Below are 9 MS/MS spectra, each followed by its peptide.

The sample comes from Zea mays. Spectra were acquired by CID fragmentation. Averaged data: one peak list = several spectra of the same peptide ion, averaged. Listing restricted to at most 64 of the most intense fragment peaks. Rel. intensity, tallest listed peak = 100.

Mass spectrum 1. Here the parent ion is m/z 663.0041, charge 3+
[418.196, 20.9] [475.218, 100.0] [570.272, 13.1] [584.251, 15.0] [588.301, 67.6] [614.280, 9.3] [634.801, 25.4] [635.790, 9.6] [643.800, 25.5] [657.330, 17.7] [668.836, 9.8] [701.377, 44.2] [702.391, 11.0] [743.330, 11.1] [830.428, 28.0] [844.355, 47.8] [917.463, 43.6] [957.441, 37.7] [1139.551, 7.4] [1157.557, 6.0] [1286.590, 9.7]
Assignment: SASKPEDEILSEILGGGER, probability 90%
Stretches of unproven order: S1-E8, G16-R19
Identified fragments:
| m/z | ion |
|---|---|
| 475.218 | y5 |
| 588.301 | y6 |
| 844.355 | b8 |
| 701.377 | y7 |
| 917.463 | y9 |
| 957.441 | b9 |
| 830.428 | y8 |
| 643.800 | b12++ |
| 634.801 | b12-H2O++ |
| 418.196 | y4 |
| 657.330 | parent-NH3+++ |
| 584.251 | int. PEDEI |
| 570.272 | b11-H2O++ |
| 702.391 | y7 isotope |
| 1286.590 | b12 |
| 1139.551 | b11-H2O |
| 1157.557 | b11 |

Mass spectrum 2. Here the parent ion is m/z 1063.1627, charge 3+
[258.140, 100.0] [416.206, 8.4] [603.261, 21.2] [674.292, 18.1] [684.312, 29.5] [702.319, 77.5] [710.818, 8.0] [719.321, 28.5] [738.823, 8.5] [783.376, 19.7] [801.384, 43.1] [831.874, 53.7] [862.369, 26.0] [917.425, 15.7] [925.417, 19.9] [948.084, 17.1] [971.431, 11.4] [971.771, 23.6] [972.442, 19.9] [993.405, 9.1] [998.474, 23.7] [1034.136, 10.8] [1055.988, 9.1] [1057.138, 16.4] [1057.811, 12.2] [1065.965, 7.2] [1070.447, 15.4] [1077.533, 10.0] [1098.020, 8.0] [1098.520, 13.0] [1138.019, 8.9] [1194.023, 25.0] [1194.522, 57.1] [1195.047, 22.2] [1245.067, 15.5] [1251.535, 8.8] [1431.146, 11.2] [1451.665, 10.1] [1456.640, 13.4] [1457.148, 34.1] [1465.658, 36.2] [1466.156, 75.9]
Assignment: SVTDAEVVDYDSRPQPPPQLMTSEESAPAA, probability 90%
Stretches of unproven order: V2-E6, D9-D11, S12-R13, P14-Q15, P16-L20, T22-S23, S26-A27, P28-A30
Identified fragments:
| m/z | ion |
|---|---|
| 258.140 | y3 |
| 702.319 | b7 |
| 1466.156 | b27++ isotope |
| 1194.522 | b11 |
| 831.874 | b15++ |
| 801.384 | b8 |
| 1465.658 | b27++ |
| 1457.148 | b27-NH3++ |
| 684.312 | b7-H2O |
| 719.321 | b13++ |
| 862.369 | y9 |
| 1194.023 | y22++ |
| 603.261 | b6 |
| 783.376 | b8-H2O |
| 674.292 | y7 |
| 1057.138 | parent-H2O+++ |
| 1456.640 | b27-H2O++ |
| 1098.520 | b20++ isotope |
| 1034.136 | y29+++ |
| 993.405 | y10 |
| 416.206 | y5 |
| 1098.020 | b20++ |
| 710.818 | b13-NH3++ |

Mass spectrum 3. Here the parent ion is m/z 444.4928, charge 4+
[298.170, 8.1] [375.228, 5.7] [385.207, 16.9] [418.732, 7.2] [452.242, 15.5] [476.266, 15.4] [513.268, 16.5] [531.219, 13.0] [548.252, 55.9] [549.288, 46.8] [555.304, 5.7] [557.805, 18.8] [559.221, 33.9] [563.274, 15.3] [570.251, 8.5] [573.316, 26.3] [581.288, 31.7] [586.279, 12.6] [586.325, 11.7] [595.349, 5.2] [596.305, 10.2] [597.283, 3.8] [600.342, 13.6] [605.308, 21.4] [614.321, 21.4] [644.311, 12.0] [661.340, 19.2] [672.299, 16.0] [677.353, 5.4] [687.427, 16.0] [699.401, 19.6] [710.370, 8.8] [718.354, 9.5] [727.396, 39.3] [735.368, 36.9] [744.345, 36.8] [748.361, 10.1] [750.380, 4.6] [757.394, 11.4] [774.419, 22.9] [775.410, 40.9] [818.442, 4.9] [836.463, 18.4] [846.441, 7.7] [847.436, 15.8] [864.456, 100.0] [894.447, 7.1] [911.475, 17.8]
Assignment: RVEQTIHHLINAGMR, probability 99%
Stretches of unproven order: R1-E3, N11-R15
Identified fragments:
| m/z | ion |
|---|---|
| 864.456 | b7 |
| 548.252 | y5 |
| 549.288 | b9-NH3++ |
| 727.396 | b6 |
| 774.419 | y7 |
| 614.321 | b5 |
| 699.401 | a6 |
| 661.340 | y6 |
| 557.805 | b9++ |
| 836.463 | a7 |
| 911.475 | y8 |
| 385.207 | b3 |
| 513.268 | b4 |
| 847.436 | b7-NH3 |
| 531.219 | y5-NH3 |
| 644.311 | y6-NH3 |
| 586.325 | a5 |
| 757.394 | y7-NH3 |
| 596.305 | b5-H2O |
| 710.370 | b6-NH3 |
| 846.441 | b7-H2O |
| 894.447 | y8-NH3 |
| 597.283 | b5-NH3 |

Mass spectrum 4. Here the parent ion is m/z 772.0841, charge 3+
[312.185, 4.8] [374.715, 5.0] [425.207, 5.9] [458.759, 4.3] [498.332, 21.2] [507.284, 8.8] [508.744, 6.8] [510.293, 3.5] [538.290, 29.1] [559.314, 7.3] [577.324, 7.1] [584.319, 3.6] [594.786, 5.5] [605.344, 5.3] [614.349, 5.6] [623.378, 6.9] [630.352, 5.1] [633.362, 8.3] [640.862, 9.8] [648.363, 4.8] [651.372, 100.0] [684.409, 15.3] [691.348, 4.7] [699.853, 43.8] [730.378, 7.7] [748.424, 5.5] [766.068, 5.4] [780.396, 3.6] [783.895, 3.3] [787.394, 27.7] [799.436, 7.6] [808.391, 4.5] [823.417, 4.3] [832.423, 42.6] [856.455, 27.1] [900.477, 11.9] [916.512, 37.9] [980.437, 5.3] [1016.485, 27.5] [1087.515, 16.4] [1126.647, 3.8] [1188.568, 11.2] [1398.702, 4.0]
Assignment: SHSLLIPPAPLTAC(cam)GDWPLLR, probability 99%
Stretches of unproven order: S1-L4, P8-A9, P18-R21
Identified fragments:
| m/z | ion |
|---|---|
| 651.372 | b6 |
| 699.853 | y12++ |
| 832.423 | y15++ |
| 916.512 | b9 |
| 538.290 | b5 |
| 1016.485 | y8 |
| 856.455 | y7 |
| 498.332 | y4 |
| 1087.515 | y9 |
| 684.409 | y5 |
| 1188.568 | y10 |
| 640.862 | b13-H2O++ |
| 507.284 | b10++ |
| 633.362 | b6-H2O |
| 799.436 | y6 |
| 577.324 | int. PPAPLT |
| 623.378 | a6 |
| 508.744 | y8++ |
| 425.207 | b4 |
| 614.349 | b12++ |
| 748.424 | b7 |
| 594.786 | y10++ |
| 766.068 | parent-H2O+++ |
| 605.344 | b12-H2O++ |
| 374.715 | b7++ |
| 312.185 | int. PLT |
| 458.759 | b9++ |
| 823.417 | y15-H2O++ |
| 1398.702 | y12 |
| 1126.647 | b11 |
| 510.293 | a5 |
| 783.895 | y14++ |

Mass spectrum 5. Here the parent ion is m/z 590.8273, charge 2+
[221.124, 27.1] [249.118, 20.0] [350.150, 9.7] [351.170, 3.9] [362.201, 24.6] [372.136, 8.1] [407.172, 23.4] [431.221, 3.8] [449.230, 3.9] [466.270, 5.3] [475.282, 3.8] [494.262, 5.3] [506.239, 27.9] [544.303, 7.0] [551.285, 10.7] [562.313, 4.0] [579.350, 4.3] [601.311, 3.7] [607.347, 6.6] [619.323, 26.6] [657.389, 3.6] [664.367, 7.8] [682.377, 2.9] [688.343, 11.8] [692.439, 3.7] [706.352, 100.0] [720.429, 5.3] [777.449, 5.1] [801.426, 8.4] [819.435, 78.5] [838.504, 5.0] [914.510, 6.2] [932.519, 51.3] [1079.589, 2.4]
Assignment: TFLLSLVGHGH, probability 99%
Stretches of unproven order: H9-H11
Identified fragments:
| m/z | ion |
|---|---|
| 706.352 | y7 |
| 819.435 | y8 |
| 932.519 | y9 |
| 506.239 | y5 |
| 221.124 | a2 |
| 619.323 | y6 |
| 362.201 | b3 |
| 407.172 | y4 |
| 249.118 | b2 |
| 688.343 | y7-H2O |
| 350.150 | y3 |
| 801.426 | y8-H2O |
| 544.303 | b5-H2O |
| 914.510 | y9-H2O |
| 562.313 | b5 |
| 351.170 | int. VGHG |
| 475.282 | b4 |
| 657.389 | b6-H2O |
| 1079.589 | y10 |

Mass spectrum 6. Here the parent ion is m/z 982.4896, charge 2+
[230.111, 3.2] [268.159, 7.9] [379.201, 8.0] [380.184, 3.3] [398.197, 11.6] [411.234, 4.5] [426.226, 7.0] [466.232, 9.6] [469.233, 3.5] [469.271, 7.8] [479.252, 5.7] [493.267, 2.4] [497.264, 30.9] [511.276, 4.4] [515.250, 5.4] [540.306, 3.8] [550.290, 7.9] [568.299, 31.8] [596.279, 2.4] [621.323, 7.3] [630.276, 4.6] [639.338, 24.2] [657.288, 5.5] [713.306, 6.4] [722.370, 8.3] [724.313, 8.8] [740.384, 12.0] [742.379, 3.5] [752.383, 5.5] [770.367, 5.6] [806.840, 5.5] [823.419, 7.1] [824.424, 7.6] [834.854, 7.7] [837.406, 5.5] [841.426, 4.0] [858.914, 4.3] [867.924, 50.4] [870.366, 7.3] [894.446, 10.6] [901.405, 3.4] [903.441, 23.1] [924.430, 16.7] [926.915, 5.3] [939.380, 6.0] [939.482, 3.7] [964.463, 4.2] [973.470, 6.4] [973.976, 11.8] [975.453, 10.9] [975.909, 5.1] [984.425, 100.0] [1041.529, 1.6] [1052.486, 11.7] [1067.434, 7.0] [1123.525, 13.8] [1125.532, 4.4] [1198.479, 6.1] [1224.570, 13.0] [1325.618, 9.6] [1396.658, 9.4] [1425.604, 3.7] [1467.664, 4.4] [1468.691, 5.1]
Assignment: SAAPAVAATTAQSLEESFGR, probability 99%
Stretches of unproven order: S1-A2, P4-A5, F18-R20
Identified fragments:
| m/z | ion |
|---|---|
| 867.924 | y17++ |
| 568.299 | b7 |
| 497.264 | b6 |
| 639.338 | b8 |
| 903.441 | y18++ |
| 924.430 | y8 |
| 1123.525 | y10 |
| 1224.570 | y11 |
| 740.384 | b9 |
| 973.976 | parent-NH3++ |
| 1052.486 | y9 |
| 398.197 | b5 |
| 894.446 | b11-H2O |
| 466.232 | y4 |
| 1325.618 | y12 |
| 1396.658 | y13 |
| 724.313 | y6 |
| 722.370 | b9-H2O |
| 379.201 | y3 |
| 268.159 | int. PAV |
| 550.290 | b7-H2O |
| 469.271 | a6 |
| 621.323 | b8-H2O |
| 823.419 | b10-H2O |
| 973.470 | parent-H2O++ |
| 479.252 | b6-H2O |
| 837.406 | y7 |
| 1468.691 | y14 isotope |
| 511.276 | int. PAVAAT |
| 1467.664 | y14 |
| 858.914 | y17-H2O++ |
| 841.426 | b10 |
| 540.306 | a7 |
| 380.184 | b5-H2O |
| 230.111 | b3 |

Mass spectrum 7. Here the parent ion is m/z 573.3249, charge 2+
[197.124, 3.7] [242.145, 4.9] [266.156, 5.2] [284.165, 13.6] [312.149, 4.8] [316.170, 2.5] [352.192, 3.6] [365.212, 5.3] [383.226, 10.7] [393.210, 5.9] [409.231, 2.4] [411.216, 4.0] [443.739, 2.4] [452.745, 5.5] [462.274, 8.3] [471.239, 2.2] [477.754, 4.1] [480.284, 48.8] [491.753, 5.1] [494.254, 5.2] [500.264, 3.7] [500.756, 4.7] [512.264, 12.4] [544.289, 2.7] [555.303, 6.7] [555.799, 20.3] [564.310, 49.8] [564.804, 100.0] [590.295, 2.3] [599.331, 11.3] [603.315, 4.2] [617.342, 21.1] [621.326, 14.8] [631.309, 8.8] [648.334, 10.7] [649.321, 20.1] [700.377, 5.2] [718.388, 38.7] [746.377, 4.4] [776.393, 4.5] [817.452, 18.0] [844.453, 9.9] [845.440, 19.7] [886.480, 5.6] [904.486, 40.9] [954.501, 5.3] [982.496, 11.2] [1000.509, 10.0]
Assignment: QLSVTHPVHK, probability 99%
Stretches of unproven order: Q1-L2, P7-V8
Identified fragments:
| m/z | ion |
|---|---|
| 564.804 | parent-NH3++ |
| 564.310 | parent-H2O++ |
| 480.284 | y4 |
| 904.486 | y8 |
| 718.388 | y6 |
| 617.342 | y5 |
| 649.321 | b6-NH3 |
| 845.440 | b8-NH3 |
| 817.452 | y7 |
| 284.165 | y2 |
| 512.264 | b5-NH3 |
| 982.496 | b9-NH3 |
| 648.334 | b6-H2O |
| 844.453 | b8-H2O |
| 462.274 | y4-H2O |
| 886.480 | y8-H2O |
| 452.745 | y8++ |
| 266.156 | y2-H2O |
| 700.377 | y6-H2O |
| 491.753 | b9-NH3++ |
| 242.145 | b2 |
| 312.149 | b3-NH3 |
| 746.377 | b7-NH3 |
| 411.216 | b4-NH3 |
| 500.264 | b9++ |
| 197.124 | int. PV |
| 409.231 | y7++ |
| 443.739 | y8-H2O++ |
| 471.239 | int. HPVH |

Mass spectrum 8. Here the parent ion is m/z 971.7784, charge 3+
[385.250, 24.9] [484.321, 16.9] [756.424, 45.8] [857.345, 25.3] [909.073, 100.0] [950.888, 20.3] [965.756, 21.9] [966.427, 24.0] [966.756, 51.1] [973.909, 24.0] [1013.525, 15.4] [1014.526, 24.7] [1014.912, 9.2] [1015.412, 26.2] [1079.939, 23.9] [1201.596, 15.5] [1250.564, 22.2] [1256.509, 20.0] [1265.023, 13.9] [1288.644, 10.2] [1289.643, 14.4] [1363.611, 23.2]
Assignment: STPEGGTNTSHDQGQQSSTGAEGSQVPLR, probability 90%
Stretches of unproven order: S1-T2, P3-Q16, S18-T19, G20-A21, G23-Q25, P27-R29
Identified fragments:
| m/z | ion |
|---|---|
| 909.073 | y27+++ |
| 756.424 | y7 |
| 385.250 | y3 |
| 965.756 | parent-H2O+++ |
| 950.888 | b19++ |
| 1256.509 | b26-NH3++ |
| 484.321 | y4 |
| 1201.596 | y12 |
| 1013.525 | y10 |
| 1289.643 | y13 isotope |
| 1265.023 | b26++ |
| 1288.644 | y13 |
| 1014.912 | b21++ |

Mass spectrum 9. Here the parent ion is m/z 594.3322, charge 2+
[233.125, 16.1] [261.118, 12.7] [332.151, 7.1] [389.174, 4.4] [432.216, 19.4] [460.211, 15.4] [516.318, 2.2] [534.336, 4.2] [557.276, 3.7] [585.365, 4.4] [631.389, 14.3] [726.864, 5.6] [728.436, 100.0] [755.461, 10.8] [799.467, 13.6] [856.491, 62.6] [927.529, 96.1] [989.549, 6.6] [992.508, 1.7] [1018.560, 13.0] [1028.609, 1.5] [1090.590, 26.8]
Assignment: PYAGAPPLVFR, probability 99%
Stretches of unproven order: L8-R11
Identified fragments:
| m/z | ion |
|---|---|
| 728.436 | y6 |
| 927.529 | y9 |
| 856.491 | y8 |
| 1090.590 | y10 |
| 432.216 | a5 |
| 233.125 | a2 |
| 460.211 | b5 |
| 631.389 | y5 |
| 799.467 | y7 |
| 261.118 | b2 |
| 332.151 | b3 |
| 389.174 | b4 |
| 534.336 | y4 |
| 557.276 | b6 |
| 516.318 | y4-H2O |